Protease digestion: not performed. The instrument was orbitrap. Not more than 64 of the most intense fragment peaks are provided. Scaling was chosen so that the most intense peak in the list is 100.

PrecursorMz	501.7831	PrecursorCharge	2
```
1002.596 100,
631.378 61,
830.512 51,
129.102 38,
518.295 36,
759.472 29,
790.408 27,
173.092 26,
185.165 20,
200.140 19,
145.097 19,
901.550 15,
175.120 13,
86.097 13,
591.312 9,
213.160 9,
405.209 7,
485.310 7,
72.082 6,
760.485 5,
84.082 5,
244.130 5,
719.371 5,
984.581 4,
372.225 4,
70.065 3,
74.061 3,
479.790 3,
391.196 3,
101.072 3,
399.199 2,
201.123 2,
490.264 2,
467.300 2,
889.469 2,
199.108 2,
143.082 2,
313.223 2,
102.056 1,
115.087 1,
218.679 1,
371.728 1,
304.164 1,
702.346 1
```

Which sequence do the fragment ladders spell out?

Precursor record: m/z 501.7831 | charge 2+ | neutral mass 1001.552 Da.

Reading from the C-terminal end, the y series starts at water plus a proton (19.018):
y1 175.120: +156.102 = R
y2 304.164: +129.044 = E
y3 391.196: +87.032 = S
y4 490.264: +99.068 = V
y5 591.312: +101.048 = T
y6 719.371: +128.059 = Q
y7 790.408: +71.037 = A
y8 889.469: +99.061 = V
Going from the last y ion to the whole peptide (MH+): 113.09 = L/I

For the matched peptide, LVAQTVSER, the calculated mass is 1001.551 Da. Note that the steps do not separate L from I.

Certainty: almost certain
Peak annotations: y1 at 175.120 | y2 at 304.164 | y3 at 391.196 | y4 at 490.264 | y5 at 591.312 | y6 at 719.371 | y7 at 790.408 | y8 at 889.469 | b2 at 213.160 | y6-NH3 at 702.346 | a2 at 185.165 | imm. V at 72.082 | imm. T at 74.061 | imm. L/I at 86.097 | imm. Q at 101.072 | imm. E at 102.056